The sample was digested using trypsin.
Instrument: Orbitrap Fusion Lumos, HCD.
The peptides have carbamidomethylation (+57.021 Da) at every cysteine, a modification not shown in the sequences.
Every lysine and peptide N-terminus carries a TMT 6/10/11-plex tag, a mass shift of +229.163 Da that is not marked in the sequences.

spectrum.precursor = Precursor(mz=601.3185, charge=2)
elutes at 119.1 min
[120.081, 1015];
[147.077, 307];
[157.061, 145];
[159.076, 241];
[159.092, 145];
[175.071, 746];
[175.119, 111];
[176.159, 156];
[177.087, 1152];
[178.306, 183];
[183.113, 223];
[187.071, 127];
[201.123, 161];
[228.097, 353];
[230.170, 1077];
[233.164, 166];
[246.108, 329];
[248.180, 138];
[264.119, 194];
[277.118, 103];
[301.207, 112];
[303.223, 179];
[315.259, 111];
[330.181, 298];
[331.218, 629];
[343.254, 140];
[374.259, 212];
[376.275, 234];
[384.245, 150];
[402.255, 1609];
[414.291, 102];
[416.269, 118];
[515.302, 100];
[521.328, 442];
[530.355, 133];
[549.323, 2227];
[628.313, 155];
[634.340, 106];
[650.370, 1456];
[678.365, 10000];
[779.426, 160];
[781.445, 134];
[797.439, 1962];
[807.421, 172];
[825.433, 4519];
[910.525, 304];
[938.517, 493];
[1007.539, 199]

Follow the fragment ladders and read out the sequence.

For the precursor at m/z 601.3185 in charge state 2+, the neutral mass is 1200.622 Da.

Beginning at a proton (1.007), read the b ions from the N-terminus:
b1 331.218: +330.211 = T with the terminal +229.16
b2 402.255: +71.037 = A
b3 549.323: +147.068 = F
b4 678.365: +129.042 = E
b5 825.433: +147.068 = F
b6 938.517: +113.084 = L/I
What is left from the last b ion to MH+ less water: 245.10 = a gap (could be M + N, in either order)

That gives TAFEFL[245.10 Da]; these steps do not settle the rest. I and L are not distinguished.

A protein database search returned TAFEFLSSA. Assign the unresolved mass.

245.10 = SSA (calculated 245.101)
Its calculated mass is 1200.623 Da, and the precursor gives 1200.622.

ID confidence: near certain, 99%
What each peak is:
120.081 → imm. F
147.077 → int(SS-CO)
157.061 → int(SS-H2O)
159.076 → y2-H2O
175.071 → int(SS)
177.087 → y2
183.113 → int(LS-H2O)
201.123 → int(LS)
230.170 → cleaved tag
246.108 → y3-H2O
264.119 → y3
277.118 → int(FE)
303.223 → a1
331.218 → b1
374.259 → a2
384.245 → b2-H2O
402.255 → b2
521.328 → a3
549.323 → b3
650.370 → a4
678.365 → b4
797.439 → a5
807.421 → b5-H2O
825.433 → b5
910.525 → a6
938.517 → b6
1007.539 → b7-H2O